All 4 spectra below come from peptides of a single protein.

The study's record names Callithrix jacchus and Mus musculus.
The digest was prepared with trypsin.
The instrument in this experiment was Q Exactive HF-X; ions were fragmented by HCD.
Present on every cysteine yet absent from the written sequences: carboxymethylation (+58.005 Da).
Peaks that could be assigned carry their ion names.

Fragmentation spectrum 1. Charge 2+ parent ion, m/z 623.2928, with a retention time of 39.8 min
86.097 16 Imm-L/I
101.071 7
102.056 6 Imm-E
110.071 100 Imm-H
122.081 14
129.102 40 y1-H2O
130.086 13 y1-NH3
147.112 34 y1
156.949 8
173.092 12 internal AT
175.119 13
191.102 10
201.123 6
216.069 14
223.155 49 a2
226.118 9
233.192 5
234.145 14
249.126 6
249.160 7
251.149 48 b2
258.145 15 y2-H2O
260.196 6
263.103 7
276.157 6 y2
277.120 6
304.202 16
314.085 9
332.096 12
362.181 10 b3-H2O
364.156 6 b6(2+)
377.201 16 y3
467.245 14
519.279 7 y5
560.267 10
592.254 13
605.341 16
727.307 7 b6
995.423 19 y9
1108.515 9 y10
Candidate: HLECSVAATEK
Estimated confidence: secure

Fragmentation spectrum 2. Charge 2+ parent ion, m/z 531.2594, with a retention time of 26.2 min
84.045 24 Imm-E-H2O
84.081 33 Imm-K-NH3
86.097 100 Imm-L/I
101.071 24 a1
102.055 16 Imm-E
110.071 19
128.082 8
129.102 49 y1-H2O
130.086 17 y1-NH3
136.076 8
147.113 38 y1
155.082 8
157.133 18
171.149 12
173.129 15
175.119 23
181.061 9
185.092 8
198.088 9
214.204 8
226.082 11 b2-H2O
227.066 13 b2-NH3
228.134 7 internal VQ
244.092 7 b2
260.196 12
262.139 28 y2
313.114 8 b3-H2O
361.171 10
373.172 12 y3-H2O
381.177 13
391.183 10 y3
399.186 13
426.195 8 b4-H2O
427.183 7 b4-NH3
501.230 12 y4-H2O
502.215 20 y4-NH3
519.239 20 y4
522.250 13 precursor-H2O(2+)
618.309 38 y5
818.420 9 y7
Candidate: QDSLVQEDK
Estimated confidence: secure

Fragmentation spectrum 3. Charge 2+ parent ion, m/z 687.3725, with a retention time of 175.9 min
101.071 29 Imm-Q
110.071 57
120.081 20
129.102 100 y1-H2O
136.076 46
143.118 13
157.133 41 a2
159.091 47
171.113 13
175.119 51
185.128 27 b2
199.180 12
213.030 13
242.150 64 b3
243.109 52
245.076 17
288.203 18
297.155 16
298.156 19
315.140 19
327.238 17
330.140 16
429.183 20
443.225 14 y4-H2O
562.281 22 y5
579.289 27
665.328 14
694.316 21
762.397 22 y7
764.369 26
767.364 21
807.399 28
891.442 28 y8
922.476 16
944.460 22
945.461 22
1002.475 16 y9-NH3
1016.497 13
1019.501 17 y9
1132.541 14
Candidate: ALGLQESLTQEGK
Estimated confidence: probable

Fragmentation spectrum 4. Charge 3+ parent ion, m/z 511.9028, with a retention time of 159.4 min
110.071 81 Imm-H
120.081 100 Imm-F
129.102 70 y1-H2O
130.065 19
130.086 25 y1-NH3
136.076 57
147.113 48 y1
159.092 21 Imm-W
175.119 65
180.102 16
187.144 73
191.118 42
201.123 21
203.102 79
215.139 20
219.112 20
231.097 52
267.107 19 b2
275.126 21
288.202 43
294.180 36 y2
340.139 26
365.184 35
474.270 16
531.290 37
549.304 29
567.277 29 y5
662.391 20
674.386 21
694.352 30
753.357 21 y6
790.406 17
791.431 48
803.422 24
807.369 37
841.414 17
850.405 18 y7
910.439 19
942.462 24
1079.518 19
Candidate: EHTTQSPWASDFK
Estimated confidence: secure

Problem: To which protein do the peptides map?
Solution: Microtubule associated protein 1A (MAP1A, F7HYN0, Callithrix jacchus).